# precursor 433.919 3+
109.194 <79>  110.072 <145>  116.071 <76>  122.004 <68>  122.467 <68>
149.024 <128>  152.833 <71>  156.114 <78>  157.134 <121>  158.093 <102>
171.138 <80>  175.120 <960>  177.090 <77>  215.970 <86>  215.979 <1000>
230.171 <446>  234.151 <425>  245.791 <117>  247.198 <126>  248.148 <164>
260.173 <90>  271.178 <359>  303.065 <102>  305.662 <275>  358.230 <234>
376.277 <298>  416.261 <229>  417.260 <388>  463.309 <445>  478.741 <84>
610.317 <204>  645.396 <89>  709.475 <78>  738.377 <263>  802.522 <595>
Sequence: [+229.1629]-QHDQVSK[+229.1629], high, 99%
Mods: a TMT 6/10/11-plex tag on the N-terminus and a TMT 6/10/11-plex tag on K7 | Share of listed intensity explained: 30% | Bonds covered: 6 of 6 | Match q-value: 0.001 | From protein: Ankycorbin (RAI14, Q9P0K7) | Location: 255-261 | Protein's organism: Homo sapiens | Residues the ladder does not order: none
Assigned peaks:
110.072: H immonium
230.171: intact tag
248.148: b2²⁺
305.662: b3²⁺
358.230: b1
376.277: y1
463.309: y2
610.317: b3
738.377: b4

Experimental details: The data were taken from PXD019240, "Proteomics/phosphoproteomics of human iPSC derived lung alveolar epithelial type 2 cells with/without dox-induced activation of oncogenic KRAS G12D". The sample derives from Homo sapiens. Conditions of this sample: strain: iPSC line with NKX2-1 GFP and SFTPC tdTomato reporters; material: iPSC-derived alveolar epithelial type 2 cells; genotype: doxycycline-inducible KRAS G12D in AAVS1; extract: whole proteome; tmt mix: doxycycline vs vehicle. The sample was digested using trypsin. Measured on Q Exactive HF-X. Where isotope peaks gave a fragment's charge, it was converted to its singly charged m/z.